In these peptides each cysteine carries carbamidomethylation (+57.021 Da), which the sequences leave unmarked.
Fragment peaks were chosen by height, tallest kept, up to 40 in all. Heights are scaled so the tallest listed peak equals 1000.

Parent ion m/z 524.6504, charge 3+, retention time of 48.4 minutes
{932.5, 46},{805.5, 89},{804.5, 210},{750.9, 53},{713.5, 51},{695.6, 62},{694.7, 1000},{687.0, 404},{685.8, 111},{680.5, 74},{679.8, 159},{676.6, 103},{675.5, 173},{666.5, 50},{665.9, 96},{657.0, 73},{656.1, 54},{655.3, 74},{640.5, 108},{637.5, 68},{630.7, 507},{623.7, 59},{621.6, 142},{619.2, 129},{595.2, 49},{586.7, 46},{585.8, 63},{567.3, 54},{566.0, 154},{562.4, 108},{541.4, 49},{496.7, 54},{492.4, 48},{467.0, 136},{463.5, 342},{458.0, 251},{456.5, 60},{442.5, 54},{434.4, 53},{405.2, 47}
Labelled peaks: 434.4 y4 | 562.4 y5 +Q | 675.5 y6 +I | 804.5 y7 +E | 932.5 y8 +K | 467.0 y8++ | 566.0 y10++ +VV | 630.7 y11++ +E | 694.7 y12++ +K | 463.5 y12+++ | 442.5 b4 | 541.4 b5 +V | 640.5 b6 +V | 713.5 b13++ | 621.6 y11-H2O++ | 458.0 y8-H2O++ or y12-NH3+++ | 805.5 y7 M+1
Hits: {"ALKEVVKEIQTSVK": "confident"}
Modifications: none | Formula: C70H126N18O22 | Calculated mass: 1570.9294 Da | Precursor error: -0.0 ppm | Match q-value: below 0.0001 | From protein: Cytoskeleton associated protein 4 (CKAP4, F1ME65)

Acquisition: The sample material stems from Bos taurus. Experimental condition: material: granulosa cells; setting: small antral follicles 3-6 mm; extract: SDS-PAGE 10 bands, in-gel trypsin digest. Protease: trypsin. The data come from LTQ Orbitrap Velos. Expect fragment mass errors of up to 0.5 m/z.